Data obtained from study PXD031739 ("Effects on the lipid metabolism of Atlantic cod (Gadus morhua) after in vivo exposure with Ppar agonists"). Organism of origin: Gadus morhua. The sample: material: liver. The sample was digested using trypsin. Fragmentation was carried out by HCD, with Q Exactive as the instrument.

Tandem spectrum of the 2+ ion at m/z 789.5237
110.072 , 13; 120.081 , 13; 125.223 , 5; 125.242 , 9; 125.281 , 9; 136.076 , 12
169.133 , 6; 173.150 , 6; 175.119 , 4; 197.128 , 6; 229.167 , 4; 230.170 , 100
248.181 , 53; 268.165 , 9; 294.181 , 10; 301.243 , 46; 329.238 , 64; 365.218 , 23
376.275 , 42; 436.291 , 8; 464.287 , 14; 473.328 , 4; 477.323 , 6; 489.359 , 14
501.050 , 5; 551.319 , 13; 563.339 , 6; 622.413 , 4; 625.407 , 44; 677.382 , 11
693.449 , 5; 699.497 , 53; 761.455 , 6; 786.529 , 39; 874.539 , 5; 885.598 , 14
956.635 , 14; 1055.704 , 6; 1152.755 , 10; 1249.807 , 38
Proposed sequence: (+229.16)-VPPVAVSPLIK(+229.16) - 0.99
Modified residues: a TMT 6/10/11-plex tag on the N-terminus and a TMT 6/10/11-plex tag on K11; Chemical formula: C70[13C]8H134N14[15N]2O17; Calculated monoisotopic mass: 1577.0322 Da; Error: +0.4 ppm; Backbone bonds with an ion: 9 of 10; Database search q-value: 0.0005; Observed mass: 1577.033 Da; Order not fixed by the main ion series: P8-L9
Interpreted peaks: whole tag (230.170), b_1 (329.238), y_4 (699.497), a_1 (301.243), y_10²⁺ (625.407), y_1 (376.275), y_5 (786.529), y_10 (1249.807), int(PPVA) (365.218), int(PPVAV) (464.287), y_6 (885.598), y_2 (489.359), y_7 (956.635), int(PPVAVS) (551.319), y_9 (1152.755), int(PPV) (294.181), int(PVA) (268.165), int(PV) (197.128), int(PV-CO) (169.133), y_8 (1055.704), b_5 (693.449), b_4 (622.413)